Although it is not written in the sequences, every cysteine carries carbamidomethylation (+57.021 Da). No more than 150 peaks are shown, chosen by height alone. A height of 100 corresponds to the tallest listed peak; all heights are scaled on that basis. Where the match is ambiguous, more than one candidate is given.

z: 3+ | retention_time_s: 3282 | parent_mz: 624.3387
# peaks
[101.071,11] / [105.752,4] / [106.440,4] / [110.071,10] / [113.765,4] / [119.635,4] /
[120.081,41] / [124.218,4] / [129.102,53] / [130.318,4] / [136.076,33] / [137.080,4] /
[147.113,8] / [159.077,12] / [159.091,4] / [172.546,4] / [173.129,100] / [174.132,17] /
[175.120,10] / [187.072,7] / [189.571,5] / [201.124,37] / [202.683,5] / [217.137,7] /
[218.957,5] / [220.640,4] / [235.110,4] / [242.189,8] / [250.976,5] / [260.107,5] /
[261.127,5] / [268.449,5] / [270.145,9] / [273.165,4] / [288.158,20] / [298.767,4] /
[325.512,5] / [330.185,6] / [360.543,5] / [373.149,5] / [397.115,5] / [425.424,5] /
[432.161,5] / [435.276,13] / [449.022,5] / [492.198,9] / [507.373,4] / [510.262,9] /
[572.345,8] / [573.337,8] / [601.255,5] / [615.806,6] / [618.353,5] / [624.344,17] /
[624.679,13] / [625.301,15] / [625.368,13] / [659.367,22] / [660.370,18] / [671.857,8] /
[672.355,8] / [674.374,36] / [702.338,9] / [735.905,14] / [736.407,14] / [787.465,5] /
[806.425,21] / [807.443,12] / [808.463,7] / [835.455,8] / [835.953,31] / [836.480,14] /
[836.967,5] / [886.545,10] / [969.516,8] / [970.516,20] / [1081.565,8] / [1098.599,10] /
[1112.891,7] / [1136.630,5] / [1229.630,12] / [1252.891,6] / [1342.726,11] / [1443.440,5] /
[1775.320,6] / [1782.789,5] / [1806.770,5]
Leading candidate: SLSLKIMQYFSHFIR via the M+1 peak, probability 0.85
Theoretical neutral mass: 1868.9971 Da | Source protein: Thyroglobulin (TG, P01266) | Organism: Homo sapiens | Residues whose order the peaks leave open: S1-L2, L4-Q8, S11-H12, F13-I14
Labelled peaks: [(101.07, "Imm-Q"), (110.07, "Imm-H"), (120.08, "Imm-F"), (136.08, "Imm-Y"), (137.08, "Imm-Y isotope"), (173.13, "a2"), (174.13, "a2 isotope"), (175.12, "y1"), (201.12, "b2"), (270.15, "b3-H2O"), (288.16, "b3"), (330.19, "y5++"), (435.28, "y3"), (659.37, "y5"), (660.37, "y5 isotope"), (806.43, "y6"), (835.46, "y13++"), (835.95, "y13++ isotope"), (969.52, "y7"), (970.52, "y7 isotope")]

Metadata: Sample source (organism): Homo sapiens. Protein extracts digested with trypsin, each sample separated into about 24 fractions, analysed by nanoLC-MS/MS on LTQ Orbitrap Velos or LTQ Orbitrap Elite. Cleavage enzyme: trypsin. The fragmentation method was HCD.